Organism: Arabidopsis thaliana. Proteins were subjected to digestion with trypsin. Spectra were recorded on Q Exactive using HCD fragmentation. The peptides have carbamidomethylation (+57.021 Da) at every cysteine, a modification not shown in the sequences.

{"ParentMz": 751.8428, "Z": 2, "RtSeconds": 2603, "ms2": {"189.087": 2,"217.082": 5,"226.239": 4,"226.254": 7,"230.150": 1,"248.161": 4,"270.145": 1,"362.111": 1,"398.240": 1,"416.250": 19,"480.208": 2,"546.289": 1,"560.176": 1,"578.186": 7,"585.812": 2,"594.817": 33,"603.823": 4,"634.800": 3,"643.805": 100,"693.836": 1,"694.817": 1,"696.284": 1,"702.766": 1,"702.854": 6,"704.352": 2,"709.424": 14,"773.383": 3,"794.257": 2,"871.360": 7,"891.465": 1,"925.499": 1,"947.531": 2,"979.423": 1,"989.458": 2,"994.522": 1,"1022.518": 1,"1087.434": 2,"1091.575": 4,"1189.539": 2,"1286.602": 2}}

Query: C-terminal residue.
Lysine, K.

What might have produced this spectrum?
SEPPS[+79.9663]SEPPVPATK [99%]

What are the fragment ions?
248.161	y2
416.250	y4
709.424	y7
925.499	y9
1189.539	y11
1286.602	y12
643.805	y12++
217.082	b2
578.186	b5
794.257	b7
1087.434	b10
230.150	y2-H2O
398.240	y4-H2O
994.522	y10-H3PO4
1091.575	y11-H3PO4
546.289	y11-H3PO4++
594.817	y12-H3PO4++
634.800	y12-H2O++
480.208	b5-H3PO4
560.176	b5-H2O
696.284	b7-H3PO4
989.458	b10-H3PO4
189.087	a2
702.854	precursor-H3PO4++
270.145	internal PAT
362.111	internal PPS[+79.9663]

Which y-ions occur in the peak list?
y2, y4, y7, y9, y11 and y12.

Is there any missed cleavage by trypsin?
There are none.